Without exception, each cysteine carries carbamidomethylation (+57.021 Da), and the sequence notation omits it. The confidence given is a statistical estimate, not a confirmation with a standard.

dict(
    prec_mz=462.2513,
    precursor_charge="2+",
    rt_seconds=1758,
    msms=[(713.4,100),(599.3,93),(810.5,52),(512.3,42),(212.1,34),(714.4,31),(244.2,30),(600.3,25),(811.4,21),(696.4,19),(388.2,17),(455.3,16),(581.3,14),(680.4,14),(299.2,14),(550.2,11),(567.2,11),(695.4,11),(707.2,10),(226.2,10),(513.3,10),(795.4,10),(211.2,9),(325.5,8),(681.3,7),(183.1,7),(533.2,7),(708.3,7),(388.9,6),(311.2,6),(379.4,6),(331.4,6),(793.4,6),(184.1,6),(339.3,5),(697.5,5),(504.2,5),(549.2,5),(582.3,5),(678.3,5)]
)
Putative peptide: IPNSGPNPK - 99%
Modifications: none; Elemental formula: C40H66N12O13; Mass error: +0.9 ppm; Share of listed intensity explained: 75%; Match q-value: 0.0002; Precursor neutral mass: 922.488 Da
Annotated peaks: 183.1 is a2; 211.2 is b2; 226.2 is y2-H2O; 244.2 is y2; 455.3 is y4; 512.3 is y5; 513.3 is y5 M+1; 549.2 is b6-NH3; 581.3 is y6-H2O; 599.3 is y6; 600.3 is y6 M+1; 680.4 is b7; 681.3 is b7 M+1; 695.4 is y7-H2O; 696.4 is y7-NH3; 697.5 is y7-NH3 M+1; 713.4 is y7; 714.4 is y7 M+1; 793.4 is y8-NH3; 810.5 is y8; 811.4 is y8 M+1

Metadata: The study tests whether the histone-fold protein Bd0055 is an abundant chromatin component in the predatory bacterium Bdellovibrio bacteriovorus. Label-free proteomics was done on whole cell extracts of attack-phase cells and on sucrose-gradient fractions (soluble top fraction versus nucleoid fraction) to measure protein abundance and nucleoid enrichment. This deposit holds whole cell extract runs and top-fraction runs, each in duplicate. Sample details: organism: Bdellovibrio bacteriovorus; material: cells; extract: sucrose gradient top fraction (soluble cytosolic proteins); method: LTQ Orbitrap Velos, CID, 120 min stepped gradient. Digestion protease: trypsin. Fragmentation: CID. Fragment m/z values are accurate only to about 0.5.